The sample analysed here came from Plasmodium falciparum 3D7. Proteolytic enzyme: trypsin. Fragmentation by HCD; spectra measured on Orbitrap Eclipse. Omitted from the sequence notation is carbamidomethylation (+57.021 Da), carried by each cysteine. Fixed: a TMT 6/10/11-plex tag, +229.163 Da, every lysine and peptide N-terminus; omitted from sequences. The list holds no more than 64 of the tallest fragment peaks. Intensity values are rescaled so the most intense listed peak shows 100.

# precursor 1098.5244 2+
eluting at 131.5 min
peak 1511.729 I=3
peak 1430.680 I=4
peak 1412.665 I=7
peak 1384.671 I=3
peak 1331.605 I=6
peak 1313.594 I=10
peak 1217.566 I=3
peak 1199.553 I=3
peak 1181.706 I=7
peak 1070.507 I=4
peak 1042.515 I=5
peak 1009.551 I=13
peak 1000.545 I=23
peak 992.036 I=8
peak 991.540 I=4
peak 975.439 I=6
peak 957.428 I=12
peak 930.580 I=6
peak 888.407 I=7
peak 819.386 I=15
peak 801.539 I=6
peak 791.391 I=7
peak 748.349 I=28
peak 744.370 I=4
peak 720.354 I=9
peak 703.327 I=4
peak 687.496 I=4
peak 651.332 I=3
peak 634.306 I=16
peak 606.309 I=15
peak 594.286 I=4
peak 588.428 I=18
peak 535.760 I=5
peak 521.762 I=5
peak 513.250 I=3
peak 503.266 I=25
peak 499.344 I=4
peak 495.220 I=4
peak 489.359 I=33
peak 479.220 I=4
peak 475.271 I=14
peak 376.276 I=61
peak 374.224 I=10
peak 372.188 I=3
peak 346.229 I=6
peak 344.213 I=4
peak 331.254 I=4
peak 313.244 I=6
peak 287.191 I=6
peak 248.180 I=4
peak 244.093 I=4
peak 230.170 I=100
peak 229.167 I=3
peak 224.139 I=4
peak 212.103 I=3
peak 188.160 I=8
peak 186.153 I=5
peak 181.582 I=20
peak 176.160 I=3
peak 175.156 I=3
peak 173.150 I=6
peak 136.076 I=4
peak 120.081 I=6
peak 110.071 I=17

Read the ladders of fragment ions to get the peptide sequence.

For the precursor at m/z 1098.5244 in charge state 2+, the neutral mass is 2195.034 Da.

y series, read from the C-terminus, beginning at water plus a proton (19.018):
y1 376.276: +357.258 = K(+229.16)
y2 489.359: +113.083 = L/I
y3 588.428: +99.069 = V
y4 687.496: +99.068 = V
y5 801.539: +114.043 = N
y6 930.580: +129.041 = E
MH+ exceeds the last y ion by 1265.46, corresponding to unidentified residues

b series, read from the N-terminus, beginning at a proton (1.007):
b1 287.191: +286.184 = G with the terminal +229.16
b2 374.224: +87.033 = S
b3 503.266: +129.042 = E
b4 634.306: +131.040 = M
b5 748.349: +114.043 = N
b6 819.386: +71.037 = A

b 819.386 plus y 930.580 differs from the neutral mass plus two protons by 447.08 = unidentified residues

These singly charged ions give only part of the sequence: GSEMNA{447.08}ENVVLK. Read L as L or I.

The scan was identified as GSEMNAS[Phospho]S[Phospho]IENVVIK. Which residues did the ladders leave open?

- S[Phospho]S[Phospho]I: calculated 447.081, observed 447.08
Its calculated mass is 2195.035 Da, and the precursor gives 2195.034.

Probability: 99%
Identified fragments: 230.170 whole tag, 376.276 y1+, 489.359 y2+, 748.349 b5+, 503.266 b3+, 588.428 y3+, 634.306 b4+, 606.309 a4+, 819.386 b6+, 475.271 a3+, 374.224 b2+, 720.354 a5+, 888.407 b7-H3PO4+, 791.391 a6+, 346.229 a2+, 801.539 y5+, 930.580 y6+, 287.191 b1+, 687.496 y4+, 1430.680 y10-H2O+